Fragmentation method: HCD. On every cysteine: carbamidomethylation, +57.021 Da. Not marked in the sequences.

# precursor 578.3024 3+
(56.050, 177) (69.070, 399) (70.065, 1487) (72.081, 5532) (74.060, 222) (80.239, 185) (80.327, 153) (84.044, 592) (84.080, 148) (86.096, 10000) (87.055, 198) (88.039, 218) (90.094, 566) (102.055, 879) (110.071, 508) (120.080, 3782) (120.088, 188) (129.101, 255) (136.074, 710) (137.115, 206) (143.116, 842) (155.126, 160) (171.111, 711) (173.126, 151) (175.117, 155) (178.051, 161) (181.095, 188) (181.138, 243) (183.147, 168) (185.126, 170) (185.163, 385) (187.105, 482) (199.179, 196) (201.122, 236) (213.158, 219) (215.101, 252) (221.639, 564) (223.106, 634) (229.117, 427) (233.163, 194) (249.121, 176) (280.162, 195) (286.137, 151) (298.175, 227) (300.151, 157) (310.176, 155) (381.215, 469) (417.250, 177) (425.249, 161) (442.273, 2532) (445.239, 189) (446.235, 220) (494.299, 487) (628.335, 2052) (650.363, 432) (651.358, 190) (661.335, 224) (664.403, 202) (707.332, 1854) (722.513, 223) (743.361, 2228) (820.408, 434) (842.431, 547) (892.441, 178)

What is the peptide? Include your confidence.
PTVFFDIAVDGEPLGR
Confidence: secure, 99%

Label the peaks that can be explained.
{"L/I immonium": 86.10, "V immonium": 72.08, "F immonium": 120.08, "y4": 442.27, "y7": 743.36, "y6": 628.34, "b6": 707.33, "P immonium": 70.07, "E immonium": 102.06, "a2": 171.11, "E-H2O immonium": 84.04, "y4²⁺": 221.64, "y8": 842.43, "internal-VD-CO": 187.11, "b7": 820.41, "internal-DI": 229.12, "internal-VD": 215.10, "internal-TV": 201.12, "b3": 298.18, "T immonium": 74.06, "D immonium": 88.04, "b3-H2O": 280.16, "b4": 445.24, "b2-H2O": 181.10, "internal-IA": 185.13, "y4-NH3": 425.25, "internal-DIA": 300.15, "y1": 175.12, "internal-TV-CO": 173.13, "internal-AVD": 286.14}

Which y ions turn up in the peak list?
y1, y4, y6, y7 and y8.

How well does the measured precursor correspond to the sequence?
From the calculated m/z, 578.3017, an error of +1.3 ppm follows.

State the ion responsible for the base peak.
The signal at m/z 86.096 is annotated L/I immonium: the immonium ion of leucine or isoleucine.